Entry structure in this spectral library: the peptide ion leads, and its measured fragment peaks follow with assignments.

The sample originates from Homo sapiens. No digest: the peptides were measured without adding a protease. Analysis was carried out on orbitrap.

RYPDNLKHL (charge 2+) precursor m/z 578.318
84.081	0.125 imm K-NH3
86.097	0.121 imm L/I
87.055	0.042 imm N
102.055	0.090
110.072	0.350 imm H
129.102	0.173
136.076	0.088 imm Y
156.077	0.118
157.108	0.041
174.087	0.089
182.081	0.052
202.082	0.254
223.155	0.044
231.124	0.261
251.149	0.117 y2-H2O+
269.161	0.627 y2+
313.114	0.088
314.098	0.055
331.125	0.176
439.227	0.129
512.768	0.040 b8++
532.249	0.279 b4+
568.267	0.039
646.290	0.089 b5+
655.301	0.080
712.325	0.709
731.378	0.107 a6+
759.379	0.129 b6+
776.404	0.339
825.408	0.492
870.441	0.087 b7-NH3+
887.471	1.000 b7+
954.449	0.210
980.535	0.086
989.495	0.055
996.532	0.122
1006.521	0.918 b8-H2O+
1042.538	0.220
1137.608	0.059
1155.629	0.534 p+
Confidence in the match: almost certain, 99%

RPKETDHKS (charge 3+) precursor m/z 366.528
84.043	0.130 imm E-H2O
84.081	0.756 imm K-NH3
86.097	0.080
88.040	0.088 y1-H2O+
102.055	0.182 imm E
106.050	0.219 y1+
110.071	0.472 imm H
129.102	1.000
136.075	0.083
156.077	0.094
157.108	0.082
195.113	0.133
234.145	0.140 y2+
247.147	0.159 b4-H2O++
253.091	0.093 internal DH
254.161	0.587 b2+
254.868	0.088
266.161	0.191 internal HK
271.187	0.103
284.170	0.081
347.854	0.138
354.139	0.097 internal TDH
360.222	0.090
371.203	0.174 y3+
382.256	0.292 b3+
482.234	0.142 internal TDHK
483.300	0.122 a4+
511.297	0.290 b4+
587.278	0.083 y5+
611.276	0.112
727.377	0.124 b6+
818.424	0.184
836.430	0.470
864.434	0.423 b7+
974.517	0.304 b8-H2O+
992.523	0.846 b8+
1010.528	0.264
1062.529	0.138
1079.555	0.432
1097.566	0.914 p+
Confidence in the match: almost certain, 99%

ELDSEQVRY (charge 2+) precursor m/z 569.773
84.081	0.673
86.097	0.291 imm L/I
101.108	0.070
129.102	1.000
136.062	0.059
136.075	0.138 imm Y
182.081	0.210 y1+
183.149	0.058
197.128	0.173
197.165	0.110
215.139	0.247 a2+
218.183	0.065
224.176	0.064
225.123	0.120 b2-H2O+
242.186	0.082
269.114	0.159
323.244	0.056
338.182	0.138 y2+
340.151	0.083 b3-H2O+
341.255	0.071
437.253	0.101 y3+
458.260	0.063
513.275	0.056 internal EQVR
529.299	0.088
539.319	0.065
557.328	0.192
560.819	0.073
565.309	0.221 y4+
581.331	0.056
628.367	0.144
670.407	0.072
694.344	0.111 y5+
741.451	0.076
781.380	0.222 y6+
797.403	0.157
869.542	0.080
896.422	0.507 y7+
897.462	0.105
1009.538	0.088
1072.624	0.150
Confidence in the match: almost certain, 99%

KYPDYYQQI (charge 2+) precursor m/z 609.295
84.045	0.289 imm Q-NH3
84.081	0.442 imm K-NH3
86.097	0.440 imm L/I
91.055	0.062
101.071	0.252 imm Q
102.056	0.068
110.071	0.084
120.081	0.547
129.066	0.056
129.102	0.754
132.102	0.123 y1+
136.076	1.000 imm Y
144.053	0.054
165.054	0.118
166.086	0.168
182.081	0.274
197.128	0.136
201.124	0.060
213.087	0.104
240.097	0.098
242.149	0.209 y2-H2O+
243.133	0.211 y2-NH3+
247.143	0.064
260.162	0.052 y2+
292.128	0.093
292.167	0.119 b2+
293.113	0.079
313.154	0.082
371.193	0.048 y3-NH3+
376.151	0.221 internal YPD
452.732	0.050
511.220	0.098
539.210	0.184 internal YPDY
667.299	0.364 b5+
802.362	0.048
830.363	0.128 b6+
904.456	0.088
908.384	0.117
958.424	0.086 b7+
1216.592	0.293
Confidence in the match: almost certain, 99%